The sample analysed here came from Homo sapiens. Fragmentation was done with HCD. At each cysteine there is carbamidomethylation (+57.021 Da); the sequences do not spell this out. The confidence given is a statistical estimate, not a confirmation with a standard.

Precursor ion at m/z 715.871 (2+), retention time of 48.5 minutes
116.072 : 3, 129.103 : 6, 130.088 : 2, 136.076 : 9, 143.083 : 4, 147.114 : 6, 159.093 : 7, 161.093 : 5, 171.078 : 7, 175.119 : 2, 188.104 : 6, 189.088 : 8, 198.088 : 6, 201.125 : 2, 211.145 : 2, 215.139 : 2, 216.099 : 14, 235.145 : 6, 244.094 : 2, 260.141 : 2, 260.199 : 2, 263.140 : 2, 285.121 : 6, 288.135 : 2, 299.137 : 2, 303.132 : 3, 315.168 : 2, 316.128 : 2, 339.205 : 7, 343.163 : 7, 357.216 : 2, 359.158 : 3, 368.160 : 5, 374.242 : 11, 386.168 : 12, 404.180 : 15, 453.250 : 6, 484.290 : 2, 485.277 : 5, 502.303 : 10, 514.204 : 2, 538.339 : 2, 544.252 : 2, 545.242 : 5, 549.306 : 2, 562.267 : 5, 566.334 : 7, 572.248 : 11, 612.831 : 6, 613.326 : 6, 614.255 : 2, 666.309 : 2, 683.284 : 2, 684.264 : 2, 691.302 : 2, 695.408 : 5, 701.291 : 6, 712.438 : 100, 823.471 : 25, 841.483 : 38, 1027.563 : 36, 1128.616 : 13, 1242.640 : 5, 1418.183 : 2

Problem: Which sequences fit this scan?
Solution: STNTWEPLQNLK (99%)

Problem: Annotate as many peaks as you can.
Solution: y1-H2O = 129.103 | y1-NH3 = 130.088 | y1 = 147.114 | Imm-W = 159.093 | a2 = 161.093 | b2-H2O = 171.078 | internal TN-CO = 188.104 | b2 = 189.088 | internal TN-H2O = 198.088 | internal PL = 211.145 | internal TN = 216.099 | internal TW-CO = 260.141 | y2 = 260.199 | b3-H2O = 285.121 | internal TW = 288.135 | b3 = 303.132 | internal WE = 316.128 | internal PLQ = 339.205 | y3-NH3 = 357.216 | y3 = 374.242 | b4-H2O = 386.168 | b4 = 404.180 | internal PLQN = 453.250 | y4-H2O = 484.290 | y4-NH3 = 485.277 | y4 = 502.303 | internal PLQNL = 566.334 | b5-H2O = 572.248 | y10-H2O++ = 612.831 | y6-NH3 = 695.408 | b6-H2O = 701.291 | y6 = 712.438 | y7-H2O = 823.471 | y7 = 841.483 | y8 = 1027.563 | y9 = 1128.616

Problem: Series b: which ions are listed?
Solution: b2, b3 and b4.

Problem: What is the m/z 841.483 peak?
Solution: m/z 841.483 is due to y7, that is, the last 7 residues (EPLQNLK), charge 1+.

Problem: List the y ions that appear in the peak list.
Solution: y1, y2, y3, y4, y6, y7, y8 and y9.